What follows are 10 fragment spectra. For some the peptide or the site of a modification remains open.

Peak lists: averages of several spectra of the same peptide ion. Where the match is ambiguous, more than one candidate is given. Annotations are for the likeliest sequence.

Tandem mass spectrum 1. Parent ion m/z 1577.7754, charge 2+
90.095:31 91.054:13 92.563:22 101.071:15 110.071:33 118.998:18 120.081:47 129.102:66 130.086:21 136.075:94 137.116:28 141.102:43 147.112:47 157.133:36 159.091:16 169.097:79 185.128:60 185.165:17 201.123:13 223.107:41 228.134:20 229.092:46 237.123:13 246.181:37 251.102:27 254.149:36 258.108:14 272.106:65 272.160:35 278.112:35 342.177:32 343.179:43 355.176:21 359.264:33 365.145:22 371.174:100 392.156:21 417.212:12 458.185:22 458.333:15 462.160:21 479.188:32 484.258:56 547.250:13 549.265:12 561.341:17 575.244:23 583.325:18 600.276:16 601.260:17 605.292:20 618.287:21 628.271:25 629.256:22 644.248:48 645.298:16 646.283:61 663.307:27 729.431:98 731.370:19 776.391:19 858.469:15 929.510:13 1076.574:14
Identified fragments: 147.11: y_1, 246.18: y_2, 359.26: y_3, 458.33: y_4, 561.34: y_5, 729.43: y_7, 858.47: y_8, 929.51: y_9, 1076.57: y_10, 185.13: b_2, 272.16: b_3, 549.27: b_5, 663.31: b_6, 776.39: b_7, 129.10: y_1-H2O, 130.09: y_1-NH3, 254.15: b_3-H2O, 417.21: b_4-H2O, 645.30: b_6-H2O, 646.28: b_6-NH3, 157.13: a_2, 258.11: int(DAA), 272.11: int(PAC), 342.18: int(NNI), 365.15: int(SYN), 371.17: int(PACV), 392.16: int(YNN), 479.19: int(SYNN), 484.26: int(PACVI), 583.33: int(PACVIV), 120.08: imm F, 136.08: imm Y
Putative peptide: ALSYNNIADTDAALEC[Carbamidomethyl]VKEFAEPACVIVK (99%)
Calculated monoisotopic mass: 3153.5362 Da; Explained intensity: 59%; From protein: Bifunctional purine biosynthesis protein PurH (purH, P15639)

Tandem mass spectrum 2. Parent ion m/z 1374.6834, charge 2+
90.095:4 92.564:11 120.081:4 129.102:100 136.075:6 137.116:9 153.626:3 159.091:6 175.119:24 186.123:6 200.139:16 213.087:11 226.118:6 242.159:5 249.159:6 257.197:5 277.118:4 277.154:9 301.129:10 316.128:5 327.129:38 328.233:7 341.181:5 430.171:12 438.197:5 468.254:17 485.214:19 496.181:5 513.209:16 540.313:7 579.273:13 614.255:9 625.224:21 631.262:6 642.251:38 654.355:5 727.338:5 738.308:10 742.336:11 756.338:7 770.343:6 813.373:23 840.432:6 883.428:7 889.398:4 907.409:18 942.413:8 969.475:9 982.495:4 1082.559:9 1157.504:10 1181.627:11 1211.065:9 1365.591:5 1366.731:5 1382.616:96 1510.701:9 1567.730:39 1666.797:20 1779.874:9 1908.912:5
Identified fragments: 175.12: y_1, 579.27: y_5, 742.34: y_6, 813.37: y_7, 942.41: y_8, 1157.50: y_10, 1382.62: y_12, 1510.70: y_13, 1567.73: y_14, 1666.80: y_15, 1779.87: y_16, 1908.91: y_17, 1211.07: y_21++, 200.14: b_2, 328.23: b_3, 540.31: b_5, 654.36: b_6, 840.43: b_7, 969.48: b_8, 1082.56: b_9, 1181.63: b_10, 1366.73: b_12, 1365.59: y_12-NH3, 186.12: int(GK), 213.09: int(PD), 226.12: int(PQ), 257.20: int(KK), 301.13: int(NW), 316.13: int(WE), 327.13: int(PDN), 341.18: int(KPD), 430.17: int(NWE), 513.21: int(PDNW), 642.25: int(PDNWE), 136.08: imm Y, 159.09: imm W
Putative peptide: AKKPDNWEIVGKPQSQEAYGCMLR (99%)
Calculated monoisotopic mass: 2747.3523 Da; Explained intensity: 63%; From protein: Glutamate/aspartate import solute-binding protein (gltI, P37902)

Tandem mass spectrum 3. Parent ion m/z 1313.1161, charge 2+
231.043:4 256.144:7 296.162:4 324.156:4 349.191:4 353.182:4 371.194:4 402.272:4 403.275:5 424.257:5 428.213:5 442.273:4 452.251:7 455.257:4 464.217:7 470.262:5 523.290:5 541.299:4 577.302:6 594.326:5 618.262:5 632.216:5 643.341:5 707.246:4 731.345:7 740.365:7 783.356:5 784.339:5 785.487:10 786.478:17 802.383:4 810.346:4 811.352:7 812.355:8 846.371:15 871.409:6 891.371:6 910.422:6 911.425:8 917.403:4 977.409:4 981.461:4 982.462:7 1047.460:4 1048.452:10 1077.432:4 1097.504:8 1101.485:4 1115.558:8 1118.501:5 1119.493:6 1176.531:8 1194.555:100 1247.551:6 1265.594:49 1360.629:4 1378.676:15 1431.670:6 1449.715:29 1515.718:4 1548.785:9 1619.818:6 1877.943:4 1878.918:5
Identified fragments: 910.42: b_10
Putative peptide: AAPEN[Deamidated]AVANAYDMVINGYEVGGGSVR (30%) / AAPENAVAN[Deamidated]AYDMVINGYEVGGGSVR (20%) / PPTGDTNEQTQFIDYFNLFYSK (10%) / AAPENAVANAYDMVIN[Deamidated]GYEVGGGSVR (10%)

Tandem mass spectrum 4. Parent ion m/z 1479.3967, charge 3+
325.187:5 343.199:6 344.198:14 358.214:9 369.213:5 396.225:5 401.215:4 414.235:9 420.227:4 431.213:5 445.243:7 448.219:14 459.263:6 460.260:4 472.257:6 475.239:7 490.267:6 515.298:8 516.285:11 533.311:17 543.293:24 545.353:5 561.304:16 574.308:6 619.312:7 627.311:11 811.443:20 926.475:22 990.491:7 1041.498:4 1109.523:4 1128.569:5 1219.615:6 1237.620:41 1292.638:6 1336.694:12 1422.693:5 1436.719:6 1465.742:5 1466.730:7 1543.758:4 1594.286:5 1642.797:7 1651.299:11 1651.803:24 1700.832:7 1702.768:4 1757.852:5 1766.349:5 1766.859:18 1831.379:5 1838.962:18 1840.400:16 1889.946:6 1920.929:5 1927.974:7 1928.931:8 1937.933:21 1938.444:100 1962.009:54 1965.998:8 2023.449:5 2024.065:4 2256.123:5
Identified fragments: 545.35: y_4, 811.44: y_6, 926.48: y_7, 1041.50: y_8, 1237.62: y_10, 619.31: y_10++, 1336.69: y_11, 1465.74: y_12, 1927.97: y_16, 2256.12: y_19, 1128.57: y_19++, 1543.76: y_26++, 1594.29: y_27++, 1651.80: y_28++, 1766.86: y_30++, 1840.40: y_31++, 1889.95: y_32++, 1938.44: y_33++, 448.22: b_5, 561.30: b_6, 1219.62: y_10-H2O, 1642.80: y_28-H2O++, 1757.85: y_30-H2O++, 1831.38: y_31-H2O++, 543.29: b_6-H2O, 1937.93: b_35-NH3++, 420.23: a_5, 533.31: a_6, 343.20: int(ATGL), 344.20: int(PVF), 369.21: int(TGLP), 475.24: int(PVFM), 574.31: int(PVFMV), 1466.73: y_12 iso1
Putative peptide: AFATGLPVFMVN[Deamidated]TNTWQTSLSLQSFN[Deamidated]LEVPVDDHERIEK (85%)
Calculated monoisotopic mass: 4435.1682 Da; Explained intensity: 65%; From protein: Phosphate acetyltransferase (pta, P0A9M8)

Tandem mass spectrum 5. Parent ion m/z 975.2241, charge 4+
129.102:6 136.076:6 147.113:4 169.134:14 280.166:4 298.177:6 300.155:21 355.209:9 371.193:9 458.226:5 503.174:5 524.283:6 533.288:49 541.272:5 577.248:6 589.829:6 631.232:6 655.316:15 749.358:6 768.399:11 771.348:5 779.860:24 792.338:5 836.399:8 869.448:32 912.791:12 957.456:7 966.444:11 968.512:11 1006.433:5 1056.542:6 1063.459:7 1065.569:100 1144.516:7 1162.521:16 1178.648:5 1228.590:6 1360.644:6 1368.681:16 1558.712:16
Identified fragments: 147.11: y_1, 355.21: y_3, 541.27: y_5, 655.32: y_6, 768.40: y_7, 869.45: y_8, 968.51: y_9, 1065.57: y_10, 533.29: y_10++, 1178.65: y_11, 589.83: y_11++, 1368.68: y_25++, 912.79: y_25+++, 957.46: y_35++++, 300.16: b_3, 371.19: b_4, 458.23: b_5, 1006.43: b_9, 1063.46: b_10, 1162.52: b_11, 129.10: y_1-H2O, 524.28: y_10-H2O++, 1144.52: b_11-H2O, 280.17: int(PVT-H2O), 298.18: int(PVT), 136.08: imm Y
Putative peptide: ADLASQC[Carbamidomethyl]M[Oxidation]LGVPSYDRPLVQGDTNDLPVTINADHAK (90%)
Calculated monoisotopic mass: 3896.8673 Da; Explained intensity: 75%; From protein: LPS-assembly protein LptD (lptD, P31554)

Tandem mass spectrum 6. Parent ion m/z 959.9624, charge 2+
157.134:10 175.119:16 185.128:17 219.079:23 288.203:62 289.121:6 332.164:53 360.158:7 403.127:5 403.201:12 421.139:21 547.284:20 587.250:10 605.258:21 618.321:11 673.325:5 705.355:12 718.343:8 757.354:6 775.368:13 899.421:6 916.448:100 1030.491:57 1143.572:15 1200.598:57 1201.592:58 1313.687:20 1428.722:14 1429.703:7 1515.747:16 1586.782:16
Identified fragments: 175.12: y_1, 288.20: y_2, 547.28: y_5, 618.32: y_6, 705.36: y_7, 916.45: y_9, 185.13: b_2, 332.16: b_3, 403.20: b_4, 605.26: b_6, 718.34: b_7, 775.37: b_8, 899.42: y_9-NH3, 587.25: b_6-H2O, 757.35: b_8-H2O, 157.13: a_2, 219.08: int(M[Oxidation]A), 421.14: int(M[Oxidation]ASD)
Putative peptide: AIM[Oxidation]ASDLGLN[Deamidated]PNSAGSDIR (99%)
Calculated monoisotopic mass: 1917.9102 Da; Explained intensity: 60%; From protein: Ribosome-recycling factor (frr, P0A805)

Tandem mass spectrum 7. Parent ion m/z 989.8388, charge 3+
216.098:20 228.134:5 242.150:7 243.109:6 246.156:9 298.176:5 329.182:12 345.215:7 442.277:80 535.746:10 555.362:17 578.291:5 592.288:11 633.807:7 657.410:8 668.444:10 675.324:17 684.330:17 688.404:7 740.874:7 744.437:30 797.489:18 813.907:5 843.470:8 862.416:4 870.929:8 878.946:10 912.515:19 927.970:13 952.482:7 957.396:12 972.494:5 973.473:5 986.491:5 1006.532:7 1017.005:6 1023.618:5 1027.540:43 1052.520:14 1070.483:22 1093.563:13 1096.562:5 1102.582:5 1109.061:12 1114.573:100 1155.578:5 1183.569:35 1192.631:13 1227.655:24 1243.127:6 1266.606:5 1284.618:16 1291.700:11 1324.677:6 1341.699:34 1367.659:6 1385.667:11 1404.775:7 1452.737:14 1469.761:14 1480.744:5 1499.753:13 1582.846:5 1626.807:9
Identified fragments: 246.16: y_2, 442.28: y_4, 555.36: y_5, 668.44: y_6, 797.49: y_7, 912.52: y_8, 1027.54: y_9, 1114.57: y_10, 1227.66: y_11, 1341.70: y_12, 1469.76: y_13, 1582.85: y_14, 243.11: b_3, 957.40: b_9, 1070.48: b_10, 535.75: b_10++, 1183.57: b_11, 592.29: b_11++, 1284.62: b_12, 1385.67: b_13, 1626.81: b_15, 813.91: b_15++, 870.93: b_16++, 1096.56: y_10-H2O, 1324.68: y_12-NH3, 1452.74: y_13-NH3, 1266.61: b_12-H2O, 633.81: b_12-H2O++, 1367.66: b_13-H2O, 684.33: b_13-H2O++, 1480.74: b_14-H2O, 740.87: b_14-H2O++, 862.42: b_16-NH3++, 1155.58: a_11, 228.13: int(NL), 242.15: int(LQ)
Putative peptide: AGNDAN[Deamidated]RQELLTTLQNLSN[Deamidated]DELLPVAR (80%) / AGN[Deamidated]DANRQELLTTLQNLSN[Deamidated]DELLPVAR (15%)
From protein: Phosphoenolpyruvate carboxylase (ppc, P00864)

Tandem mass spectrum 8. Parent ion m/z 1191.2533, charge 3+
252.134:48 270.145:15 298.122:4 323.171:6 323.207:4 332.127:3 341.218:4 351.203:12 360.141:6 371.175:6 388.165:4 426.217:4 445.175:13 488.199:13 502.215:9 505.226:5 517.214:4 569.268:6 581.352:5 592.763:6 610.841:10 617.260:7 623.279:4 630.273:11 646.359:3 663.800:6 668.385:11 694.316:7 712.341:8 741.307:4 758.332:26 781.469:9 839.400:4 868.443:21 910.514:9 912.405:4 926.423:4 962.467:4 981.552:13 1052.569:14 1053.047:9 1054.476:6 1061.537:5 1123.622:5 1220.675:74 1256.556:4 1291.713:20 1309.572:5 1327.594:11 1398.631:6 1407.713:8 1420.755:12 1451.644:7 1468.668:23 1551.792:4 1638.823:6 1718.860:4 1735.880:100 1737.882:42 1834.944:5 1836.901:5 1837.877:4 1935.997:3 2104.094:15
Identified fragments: 581.35: y_5, 668.39: y_6, 781.47: y_7, 910.51: y_8, 981.55: y_9, 1123.62: y_11, 1220.68: y_12, 610.84: y_12++, 1291.71: y_13, 646.36: y_13++, 1420.76: y_14, 1551.79: y_15, 1638.82: y_16, 1735.88: y_17, 868.44: y_17++, 1834.94: y_18, 1936.00: y_19, 2104.09: y_21, 1407.71: y_29++, 371.18: b_4, 502.22: b_5, 630.27: b_6, 758.33: b_7, 926.42: b_9, 1054.48: b_10, 1468.67: b_15, 1718.86: y_17-NH3, 741.31: b_7-NH3, 1309.57: b_13-NH3, 1451.64: b_15-NH3, 252.13: int(PAT-H2O), 270.15: int(PAT), 332.13: int(MEA), 360.14: int(PMM), 388.17: int(MQQ), 445.18: int(PSME), 488.20: int(PMMQ), 569.27: int(PAQSNA)
Putative peptide: AAPMMQQPAQSNAAAPATVPSMEAPAAAEISGHIVR (99%)
Calculated monoisotopic mass: 3570.7381 Da; Explained intensity: 74%; From protein: Biotin carboxyl carrier protein of acetyl-CoA carboxylase (accB, P0ABD8)

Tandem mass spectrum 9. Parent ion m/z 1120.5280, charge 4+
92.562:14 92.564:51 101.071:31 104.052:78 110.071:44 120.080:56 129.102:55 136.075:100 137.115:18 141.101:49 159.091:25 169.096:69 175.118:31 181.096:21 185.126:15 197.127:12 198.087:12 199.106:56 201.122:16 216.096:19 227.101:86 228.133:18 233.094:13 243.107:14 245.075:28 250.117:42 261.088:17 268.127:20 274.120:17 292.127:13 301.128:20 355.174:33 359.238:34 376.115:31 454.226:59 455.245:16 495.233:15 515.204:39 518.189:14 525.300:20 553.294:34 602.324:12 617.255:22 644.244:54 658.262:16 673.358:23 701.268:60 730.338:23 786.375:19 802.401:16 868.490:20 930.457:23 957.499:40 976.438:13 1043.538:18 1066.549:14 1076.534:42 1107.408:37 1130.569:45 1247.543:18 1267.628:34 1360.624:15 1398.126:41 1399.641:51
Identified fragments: 175.12: y_1, 359.24: y_3, 602.32: y_5, 673.36: y_6, 802.40: y_7, 930.46: y_8, 1043.54: y_9, 1130.57: y_10, 1267.63: y_11, 1398.13: y_24++, 274.12: b_3, 518.19: b_5, 617.26: b_6, 730.34: b_7, 957.50: b_9, 376.12: int(MED), 454.23: int(N[Deamidated]QIP), 101.07: imm Q, 104.05: imm M, 110.07: imm H, 136.08: imm Y
Putative peptide: AAMEDVLKVQDQN[Deamidated]QIPELN[Deamidated]VYQCGTYQMHSLQEAQDIAR (85%)
Calculated monoisotopic mass: 4478.0829 Da; Explained intensity: 37%; From protein: S-ribosylhomocysteine lyase (luxS, P45578)

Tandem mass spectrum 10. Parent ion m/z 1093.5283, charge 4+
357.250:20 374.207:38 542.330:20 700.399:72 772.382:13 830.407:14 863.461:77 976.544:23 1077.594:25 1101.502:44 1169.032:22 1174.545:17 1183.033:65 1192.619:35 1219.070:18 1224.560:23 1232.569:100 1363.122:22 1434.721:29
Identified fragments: 357.25: y_3, 542.33: y_5, 700.40: y_7, 863.46: y_8, 976.54: y_9, 1077.59: y_10, 1192.62: y_11, 1101.50: b_19++, 1183.03: b_20++, 1232.57: b_21++, 1224.56: b_31+++, 374.21: int(PYL)
Putative peptide: ALSQFMLDLHTEQHGYSENYVPYLVN[Deamidated]QDTLYGTGQLPK (75%) / ALSQFMLDLHTEQHGYSEN[Deamidated]YVPYLVNQDTLYGTGQLPK (15%)
From protein: Serine--tRNA ligase (serS, P0A8L1)

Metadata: The origin of the sample is Escherichia coli. Acquired with HCD fragmentation.